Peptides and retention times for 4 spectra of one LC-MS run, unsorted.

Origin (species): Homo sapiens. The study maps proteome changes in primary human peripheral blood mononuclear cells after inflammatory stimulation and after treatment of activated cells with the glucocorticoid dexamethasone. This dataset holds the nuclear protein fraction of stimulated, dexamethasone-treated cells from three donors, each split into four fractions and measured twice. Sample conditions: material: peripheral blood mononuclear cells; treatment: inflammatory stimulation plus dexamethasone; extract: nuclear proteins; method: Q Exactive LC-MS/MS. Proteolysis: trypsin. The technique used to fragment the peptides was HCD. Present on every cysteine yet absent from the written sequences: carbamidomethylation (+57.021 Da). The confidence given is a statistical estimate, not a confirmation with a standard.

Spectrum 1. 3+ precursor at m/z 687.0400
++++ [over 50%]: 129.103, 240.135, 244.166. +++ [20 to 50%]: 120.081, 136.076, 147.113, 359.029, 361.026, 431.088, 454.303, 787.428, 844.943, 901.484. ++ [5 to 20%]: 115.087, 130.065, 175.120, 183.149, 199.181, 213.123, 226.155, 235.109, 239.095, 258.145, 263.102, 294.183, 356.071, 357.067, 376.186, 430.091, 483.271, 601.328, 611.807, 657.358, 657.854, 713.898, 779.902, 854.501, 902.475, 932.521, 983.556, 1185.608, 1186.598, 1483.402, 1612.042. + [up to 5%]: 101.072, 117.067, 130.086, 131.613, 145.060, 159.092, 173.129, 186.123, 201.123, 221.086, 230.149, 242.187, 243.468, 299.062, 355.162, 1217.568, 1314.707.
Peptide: GSLLDFLKSDEGSKQPLPK, probability 99%
Matched peaks:
y1 147.113
y2 244.166
y4 454.303
y8 854.501
y9 983.556
y11 1185.608
y12^2 657.358
y13^2 713.898
y14^2 787.428
y15^2 844.943
y16^2 901.484
y16^3 601.328
b2 145.060
b3 258.145
y1-18 129.103
y1-17 130.086
y2-18 226.155
y9-18^2 483.271
b3-18 240.135
a2 117.067
a3 230.149
int. SL-28 173.129
int. SL 201.123
int. DF-28 235.109
int. LK 242.187
int. DF 263.102
int. LDF 376.186
Q immonium 101.072
F immonium 120.081
RT: 138.5 min

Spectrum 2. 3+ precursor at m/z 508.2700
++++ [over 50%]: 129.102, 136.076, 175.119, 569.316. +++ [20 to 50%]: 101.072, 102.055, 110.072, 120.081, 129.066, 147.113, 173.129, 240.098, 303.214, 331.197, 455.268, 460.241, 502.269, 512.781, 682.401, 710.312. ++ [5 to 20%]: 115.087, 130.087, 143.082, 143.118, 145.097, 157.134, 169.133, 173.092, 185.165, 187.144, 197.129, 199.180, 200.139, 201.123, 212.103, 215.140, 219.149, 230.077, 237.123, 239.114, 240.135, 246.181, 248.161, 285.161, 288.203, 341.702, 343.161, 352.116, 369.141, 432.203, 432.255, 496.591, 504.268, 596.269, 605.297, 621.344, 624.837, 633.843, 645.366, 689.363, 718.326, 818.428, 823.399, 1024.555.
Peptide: QQELDNLLHEKR, probability 99%
Matched peaks:
y1 175.119
y2 303.214
y3 432.255
y4 569.316
y4^2 285.161
y5 682.401
y5^2 341.702
y7^2 455.268
y8 1024.555
y8^2 512.781
y10^2 633.843
y8-17^2 504.268
y10-18^2 624.837
y11-17^2 689.363
b2-18 239.114
b2-17 240.098
b3-17 369.141
b5-18 596.269
b6-18 710.312
b7-18 823.399
a1 101.072
precursor-18^3 502.269
int. DN 230.077
int. LDN 343.161
E immonium 102.055
H immonium 110.072
RT: 37.3 min

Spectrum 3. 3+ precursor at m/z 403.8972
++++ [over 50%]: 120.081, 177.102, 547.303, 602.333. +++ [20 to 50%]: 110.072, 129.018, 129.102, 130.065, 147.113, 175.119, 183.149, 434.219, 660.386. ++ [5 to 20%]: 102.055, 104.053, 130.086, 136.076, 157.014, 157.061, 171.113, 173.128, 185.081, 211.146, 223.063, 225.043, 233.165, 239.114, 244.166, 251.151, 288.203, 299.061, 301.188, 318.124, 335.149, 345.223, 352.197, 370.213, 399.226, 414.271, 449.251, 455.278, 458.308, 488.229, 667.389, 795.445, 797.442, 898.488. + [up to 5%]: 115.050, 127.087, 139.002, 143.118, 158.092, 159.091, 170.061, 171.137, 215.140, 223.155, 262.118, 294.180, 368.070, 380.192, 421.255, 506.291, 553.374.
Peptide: TPITHILVCR, probability 99%
Matched peaks:
y1 175.119
y2 335.149
y3 434.219
y4 547.303
y5 660.386
y6 797.442
y6^2 399.226
y7 898.488
y8^2 506.291
y9^3 370.213
y1-17 158.092
y2-17 318.124
b3-18 294.180
a2 171.113
int. ITH 352.197
int. PITH 449.251
H immonium 110.072
RT: 50.9 min

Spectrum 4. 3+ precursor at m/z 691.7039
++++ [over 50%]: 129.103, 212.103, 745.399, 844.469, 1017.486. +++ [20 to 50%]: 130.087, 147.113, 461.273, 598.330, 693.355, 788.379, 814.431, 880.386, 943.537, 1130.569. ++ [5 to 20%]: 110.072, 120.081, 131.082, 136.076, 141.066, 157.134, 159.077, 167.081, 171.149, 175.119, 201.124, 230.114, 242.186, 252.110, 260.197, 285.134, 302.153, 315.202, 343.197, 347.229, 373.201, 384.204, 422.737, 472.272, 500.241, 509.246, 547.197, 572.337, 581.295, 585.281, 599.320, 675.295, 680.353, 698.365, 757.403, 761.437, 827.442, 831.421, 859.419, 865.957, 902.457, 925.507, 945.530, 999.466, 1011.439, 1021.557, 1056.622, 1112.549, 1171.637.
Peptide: GTALKTGSDADLVVFHNSLK, probability 99%
Matched peaks:
y1 147.113
y2 260.197
y3 347.229
y4 461.273
y5 598.330
y6 745.399
y6^2 373.201
y7 844.469
y7^2 422.737
y8 943.537
y8^2 472.272
y9 1056.622
y10 1171.637
y16^2 865.957
b2 159.077
b3 230.114
b4 343.197
b6 572.337
b9 831.421
b10 902.457
b11 1017.486
b11^2 509.246
b12 1130.569
y1-18 129.103
y1-17 130.087
y2-18 242.186
y7-17 827.442
b2-18 141.066
b3-18 212.103
b11-18 999.466
b11-18^2 500.241
b12-18 1112.549
a2 131.082
a4 315.202
int. SL 201.124
int. HN 252.110
int. FH 285.134
int. VFH 384.204
H immonium 110.072
F immonium 120.081
RT: 85.8 min